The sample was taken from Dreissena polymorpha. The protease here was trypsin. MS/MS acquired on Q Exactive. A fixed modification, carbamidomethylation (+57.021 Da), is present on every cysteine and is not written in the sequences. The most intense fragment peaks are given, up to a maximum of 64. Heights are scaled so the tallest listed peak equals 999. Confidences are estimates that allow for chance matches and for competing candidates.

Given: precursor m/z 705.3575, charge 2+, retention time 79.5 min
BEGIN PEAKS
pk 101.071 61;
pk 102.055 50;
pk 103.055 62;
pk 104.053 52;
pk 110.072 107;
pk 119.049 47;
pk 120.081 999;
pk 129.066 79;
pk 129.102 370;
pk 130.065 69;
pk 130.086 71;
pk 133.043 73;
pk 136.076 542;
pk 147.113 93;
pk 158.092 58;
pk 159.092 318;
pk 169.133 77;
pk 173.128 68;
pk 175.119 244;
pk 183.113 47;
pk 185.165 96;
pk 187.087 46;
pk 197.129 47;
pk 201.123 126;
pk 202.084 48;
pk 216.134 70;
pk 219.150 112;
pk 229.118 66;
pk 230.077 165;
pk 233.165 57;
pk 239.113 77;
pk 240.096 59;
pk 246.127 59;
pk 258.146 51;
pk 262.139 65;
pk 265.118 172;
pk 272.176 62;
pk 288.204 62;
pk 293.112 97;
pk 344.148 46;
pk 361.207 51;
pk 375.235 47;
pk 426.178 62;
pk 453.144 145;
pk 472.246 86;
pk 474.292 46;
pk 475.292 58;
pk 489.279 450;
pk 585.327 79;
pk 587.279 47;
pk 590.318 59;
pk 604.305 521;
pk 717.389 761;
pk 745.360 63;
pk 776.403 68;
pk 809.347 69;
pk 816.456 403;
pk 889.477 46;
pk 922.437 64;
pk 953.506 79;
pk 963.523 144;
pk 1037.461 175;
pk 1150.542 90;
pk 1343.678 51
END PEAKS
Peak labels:
147.113: y1
262.139: y2
361.207: y3
474.292: y4
953.506: y8
230.077: b2
129.102: y1-H2O
130.086: y1-NH3
202.084: a2
120.081: imm(F)
Peptide candidates:
1. DNNINAFFLVDK (99%)
Modified residues: none
Chemical formula: C64H96N16O20
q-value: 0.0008
Protein match: Integrin beta (DPMN_058430, A0A9D4C1R3)
Residues: 323-334
Neutral mass: 1408.700 Da
Residues the ladder does not order: D1-N2, N3-I4, N5-F8